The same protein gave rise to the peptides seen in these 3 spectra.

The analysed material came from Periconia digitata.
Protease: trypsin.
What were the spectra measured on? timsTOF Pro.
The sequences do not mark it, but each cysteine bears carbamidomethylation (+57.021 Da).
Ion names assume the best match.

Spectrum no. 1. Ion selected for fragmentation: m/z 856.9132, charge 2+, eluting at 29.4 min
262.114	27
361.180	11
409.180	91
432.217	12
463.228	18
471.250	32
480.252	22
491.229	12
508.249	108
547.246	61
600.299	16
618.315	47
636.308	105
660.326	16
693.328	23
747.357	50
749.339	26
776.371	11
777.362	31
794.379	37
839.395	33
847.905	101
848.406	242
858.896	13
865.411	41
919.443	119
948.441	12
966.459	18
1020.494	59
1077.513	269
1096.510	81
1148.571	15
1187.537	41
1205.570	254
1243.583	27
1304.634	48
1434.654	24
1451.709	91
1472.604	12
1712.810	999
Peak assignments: b2 (262.114) | y3 (361.180) | b3 (409.180) | y4 (432.217) | b4-NH3 (491.229) | b4 (508.249) | y5 (547.246) | b5 (636.308) | y6 (660.326) | b6 (693.328) | y7 (747.357) | b7-H2O (776.371) | b7-NH3 (777.362) | b7 (794.379) | precursor-H2O^2+ (847.905) | y8 (848.406) | b8 (865.411) | y9 (919.443) | b9-H2O (948.441) | b9 (966.459) | y10 (1020.494) | y11 (1077.513) | b11-H2O (1148.571) | y12-H2O (1187.537) | y12 (1205.570) | y13 (1304.634) | y14-NH3 (1434.654) | y14 (1451.709) | precursor (1712.810)
Sequence: FNFVQGTATSIDAEGR
Estimated probability: 0.99

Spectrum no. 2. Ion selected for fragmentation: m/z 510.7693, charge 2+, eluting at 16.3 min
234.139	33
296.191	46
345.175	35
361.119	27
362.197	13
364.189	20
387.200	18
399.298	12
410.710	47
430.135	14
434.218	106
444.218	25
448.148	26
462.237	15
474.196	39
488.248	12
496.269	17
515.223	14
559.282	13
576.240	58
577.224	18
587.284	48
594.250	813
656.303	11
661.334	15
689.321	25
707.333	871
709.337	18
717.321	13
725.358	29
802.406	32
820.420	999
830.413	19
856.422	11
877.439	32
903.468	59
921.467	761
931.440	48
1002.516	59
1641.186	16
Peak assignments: y2 (234.139) | b3-H2O (296.191) | y3-H2O (345.175) | internal LIC (387.200) | y7^2+ (410.710) | y4 (434.218) | internal CAES (448.148) | internal ICAE (474.196) | internal TLIC (488.248) | y5-H2O (576.240) | y5-NH3 (577.224) | y5 (594.250) | y6-H2O (689.321) | y6 (707.333) | y7-H2O (802.406) | y7 (820.420) | b8-H2O (856.422) | y8-H2O (903.468) | y8 (921.467)
Sequence: VTLICAESK
Estimated probability: 0.99

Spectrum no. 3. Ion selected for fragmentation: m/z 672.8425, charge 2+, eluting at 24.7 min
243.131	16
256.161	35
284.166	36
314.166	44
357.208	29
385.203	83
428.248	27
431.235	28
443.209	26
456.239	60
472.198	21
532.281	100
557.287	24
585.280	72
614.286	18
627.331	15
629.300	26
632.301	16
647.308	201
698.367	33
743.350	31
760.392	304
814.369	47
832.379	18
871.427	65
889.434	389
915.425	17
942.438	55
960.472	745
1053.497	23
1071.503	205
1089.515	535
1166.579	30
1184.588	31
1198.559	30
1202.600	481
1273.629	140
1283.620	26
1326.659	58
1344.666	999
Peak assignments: internal LE (243.131) | b3 (256.161) | y2 (284.166) | internal ALE (314.166) | a4 (357.208) | b4 (385.203) | a5 (428.248) | y3 (431.235) | internal LEAE (443.209) | b5 (456.239) | y4 (532.281) | a6 (557.287) | b6 (585.280) | y5-H2O (629.300) | y5 (647.308) | b7 (698.367) | y6-NH3 (743.350) | y6 (760.392) | y7-H2O (871.427) | y7 (889.434) | y8 (960.472) | y9-H2O (1071.503) | y9 (1089.515) | y10-H2O (1184.588) | b11 (1198.559) | y10 (1202.600) | y11 (1273.629) | precursor (1344.666)
Sequence: AALEAELDTFHK
Estimated probability: 0.99

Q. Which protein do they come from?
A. FAD/NAD(P)-binding domain-containing protein (PDIGIT_LOCUS12401, A0A9W4UP32).

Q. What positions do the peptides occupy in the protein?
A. FNFVQGTATSIDAEGR (85-100), AALEAELDTFHK (138-149), VTLICAESK (195-203).

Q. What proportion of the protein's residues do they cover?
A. Sequence coverage: 37/423 residues, 9%.